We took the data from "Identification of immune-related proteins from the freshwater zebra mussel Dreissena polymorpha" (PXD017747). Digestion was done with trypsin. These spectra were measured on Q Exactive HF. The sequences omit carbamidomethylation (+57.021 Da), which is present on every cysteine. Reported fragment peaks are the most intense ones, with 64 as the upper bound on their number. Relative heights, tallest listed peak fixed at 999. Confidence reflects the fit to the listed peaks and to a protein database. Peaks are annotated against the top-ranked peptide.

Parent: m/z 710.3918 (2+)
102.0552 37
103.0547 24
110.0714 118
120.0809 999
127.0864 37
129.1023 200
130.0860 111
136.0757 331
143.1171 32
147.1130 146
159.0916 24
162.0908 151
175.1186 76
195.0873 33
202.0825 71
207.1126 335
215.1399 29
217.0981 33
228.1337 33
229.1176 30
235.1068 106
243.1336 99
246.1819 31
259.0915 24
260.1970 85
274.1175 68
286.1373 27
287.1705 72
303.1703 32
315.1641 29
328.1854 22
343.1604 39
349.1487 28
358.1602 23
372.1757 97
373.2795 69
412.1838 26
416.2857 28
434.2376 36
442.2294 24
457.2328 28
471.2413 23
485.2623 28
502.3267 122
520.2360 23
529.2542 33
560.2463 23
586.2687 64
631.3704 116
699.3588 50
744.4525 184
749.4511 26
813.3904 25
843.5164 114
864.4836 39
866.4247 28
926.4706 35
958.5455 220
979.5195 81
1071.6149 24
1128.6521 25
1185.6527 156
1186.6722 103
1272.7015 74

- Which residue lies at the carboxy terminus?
  The residue is lysine (K).

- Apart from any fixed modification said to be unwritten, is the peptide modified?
  No, none.

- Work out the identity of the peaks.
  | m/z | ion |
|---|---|
| 120.0809 | F immonium |
| 207.1126 | a2 |
| 958.5455 | y8 |
| 129.1023 | y1-H2O |
| 744.4525 | y6 |
| 1185.6527 | y11 |
| 147.1130 | y1 |
| 502.3267 | y4 |
| 631.3704 | y5 |
| 843.5164 | y7 |
| 130.0860 | y1-NH3 |
| 235.1068 | b2 |
| 243.1336 | int(IE) |
| 372.1757 | int(IEE) |
| 260.1970 | y2 |
| 1272.7015 | y12 |
| 202.0825 | int(SGG) |
| 373.2795 | y3 |
| 274.1175 | b3-H2O |
| 343.1604 | int(GGLD) |
| 102.0552 | E immonium |
| 228.1337 | int(GGL) |
| 217.0981 | b2-H2O |
| 229.1176 | int(LD) |
| 215.1399 | int(IE-CO) |
| 315.1641 | int(SGGL) |
| 485.2623 | int(IEEL) |
| 349.1487 | b4 |
| 286.1373 | int(GLD) |
| 1128.6521 | y10 |
| 1071.6149 | y9 |
| 259.0915 | int(EE) |
| 471.2413 | int(VIEE) |
| 328.1854 | int(LDV) |

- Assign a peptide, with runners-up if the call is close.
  {"FSGGLDVIEELLK": "99%"}

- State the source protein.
  histidine--tRNA ligase (DPMN_108081, A0A9D4K8E4), residues 273 to 285.

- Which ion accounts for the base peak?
  The ion F immonium gives the peak at m/z 120.0809; it corresponds to the immonium ion of phenylalanine.

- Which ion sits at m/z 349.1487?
  The peak at m/z 349.1487 is assigned to b4, which represents the first 4 residues (FSGG), charge 1+.

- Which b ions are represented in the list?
  b2 and b4.